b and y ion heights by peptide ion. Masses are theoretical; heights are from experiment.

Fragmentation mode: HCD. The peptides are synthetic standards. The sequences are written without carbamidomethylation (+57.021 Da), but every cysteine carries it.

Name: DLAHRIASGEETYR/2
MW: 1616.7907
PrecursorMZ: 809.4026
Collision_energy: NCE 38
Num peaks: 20
175.119 511 y1
229.118 200 b2
300.155 82 b3
338.182 98 y2
437.214 120 b4
439.230 187 y3
525.770 94 b10++
568.273 226 y4
590.291 95 b11++
593.315 146 b5
659.829 69 y11++
695.347 131 y12++
706.399 58 b6
751.889 999 y13++
754.337 88 y6
841.369 151 y7
912.406 361 y8
1025.490 541 y9
1050.533 162 b10
1179.575 133 b11

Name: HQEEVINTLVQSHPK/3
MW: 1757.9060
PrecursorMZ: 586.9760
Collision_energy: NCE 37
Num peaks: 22
147.113 48 y1
198.087 103 b3++
244.166 385 y2
262.609 12 b4++
266.125 265 b2
348.195 16 y6++
368.685 18 b6++
381.224 136 y3
395.167 66 b3
468.257 163 y4
476.230 122 b8++
524.210 469 b4
596.315 299 y5
623.278 999 b5
695.383 697 y6
736.362 426 b6
808.468 206 y7
850.405 207 b7
909.515 117 y8
951.453 106 b8
1023.558 91 y9
1064.537 18 b9

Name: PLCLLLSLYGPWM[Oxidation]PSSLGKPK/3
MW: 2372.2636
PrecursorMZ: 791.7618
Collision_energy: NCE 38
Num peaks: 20
147.113 228 y1
211.144 301 b2
244.166 612 y2
371.175 433 b3
372.261 107 y3
407.245 65 y8++
429.282 181 y4
484.259 532 b4
542.366 55 y5
597.343 354 b5
629.398 154 y6
710.427 104 b6
716.430 149 y7
732.371 58 y13++
797.459 174 b7
813.483 999 y8
910.543 152 b8
960.518 197 y9
1130.628 146 b10
1300.672 63 y12

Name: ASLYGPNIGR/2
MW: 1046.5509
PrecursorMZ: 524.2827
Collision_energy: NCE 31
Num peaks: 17
159.076 71 b2
175.119 59 y1
232.140 160 y2
272.160 81 b3
278.664 50 y5++
307.174 23 y6++
345.224 36 y3
388.706 92 y7++
435.224 10 b4
445.248 40 y8++
459.267 21 y4
492.245 9 b5
556.320 321 y5
613.342 999 y6
776.405 840 y7
889.489 135 y8
976.521 21 y9

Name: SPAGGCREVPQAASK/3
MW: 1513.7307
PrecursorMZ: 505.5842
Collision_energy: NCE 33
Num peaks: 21
147.113 93 y1
185.092 272 b2
234.145 116 y2
256.129 83 b3
301.169 20 y6++
305.182 32 y3
313.151 24 b4
376.219 29 y4
408.177 27 b8++
415.224 15 y8++
457.711 41 b9++
506.237 417 b10++
570.267 54 b11++
573.290 27 y10++
601.330 139 y6
601.801 88 y11++
630.312 747 y12++
641.304 23 b13++
665.830 999 y13++
714.357 86 y14++
914.415 32 b9

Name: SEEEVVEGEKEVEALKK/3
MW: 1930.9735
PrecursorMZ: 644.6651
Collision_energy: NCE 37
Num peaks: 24
147.113 338 y1
217.082 999 b2
275.208 391 y2
346.124 164 b3
388.292 106 y3
459.329 160 y4
472.792 46 y8++
475.167 123 b4
565.824 144 y10++
574.235 27 b5
588.372 124 y5
630.346 209 y11++
673.304 25 b6
679.880 337 y12++
687.440 132 y6
729.414 218 y13++
793.935 151 y14++
802.346 34 b7
816.483 163 y7
858.457 202 y15++
944.578 132 y8
1130.642 199 y10
1259.684 205 y11
1358.753 97 y12

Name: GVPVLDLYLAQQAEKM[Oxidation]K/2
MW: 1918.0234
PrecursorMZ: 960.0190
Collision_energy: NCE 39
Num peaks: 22
147.113 120 y1
157.097 169 b2
254.150 999 b3
294.148 759 y2
353.218 214 b4
422.243 590 y3
466.302 88 b5
531.784 36 y9++
551.286 302 y4
581.329 76 b6
613.316 62 y10++
622.323 404 y5
694.413 37 b7
750.381 175 y6
857.477 60 b8
878.440 121 y7
949.477 452 y8
1062.561 357 y9
1225.625 251 y10
1338.709 98 y11
1453.736 93 y12
1566.820 54 y13

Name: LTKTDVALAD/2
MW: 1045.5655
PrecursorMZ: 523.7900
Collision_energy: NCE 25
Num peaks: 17
134.045 185 y1
205.082 842 y2
215.139 67 b2
318.166 102 y3
343.234 18 b3
365.211 110 b7++
389.203 48 y4
421.753 408 b8++
457.271 160 b9++
488.271 6 y5
559.309 26 b5
658.377 135 b6
729.414 846 b7
832.441 147 y8
842.498 999 b8
913.535 71 b9
933.489 79 y9

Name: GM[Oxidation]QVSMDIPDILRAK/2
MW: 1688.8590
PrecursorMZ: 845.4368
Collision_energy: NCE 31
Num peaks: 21
147.113 48 y1
205.064 190 b2
333.123 493 b3
374.251 66 y3
432.191 220 b4
487.335 84 y4
519.223 60 b5
600.419 201 y5
629.845 56 y11++
650.264 47 b6
679.379 23 y12++
743.408 85 y13++
765.291 83 b7
812.499 999 y7
878.375 76 b8
925.583 458 y8
1040.610 290 y9
1171.650 238 y10
1258.682 840 y11
1357.751 183 y12
1485.809 23 y13

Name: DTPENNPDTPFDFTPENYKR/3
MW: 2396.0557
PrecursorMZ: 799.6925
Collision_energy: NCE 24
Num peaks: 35
175.119 47 y1
217.082 259 b2
290.664 7 y4++
303.214 13 y2
314.135 41 b3
403.711 327 y6++
443.177 40 b4
454.235 90 y7++
466.277 8 y3
527.769 106 y8++
557.220 41 b5
580.320 26 y4
585.283 36 y9++
658.817 5 y10++
671.263 111 b6
707.344 279 y11++
709.363 12 y5
757.867 182 y12++
768.316 108 b7
806.416 515 y6
815.381 50 y13++
863.907 999 y14++
907.463 96 y7
920.929 193 y15++
977.950 266 y16++
984.391 15 b9
1042.471 86 y17++
1054.532 68 y8
1090.998 522 y18++
1169.559 34 y9
1316.627 11 y10
1343.539 4 b12
1413.680 42 y11
1514.727 14 y12
1726.807 8 y14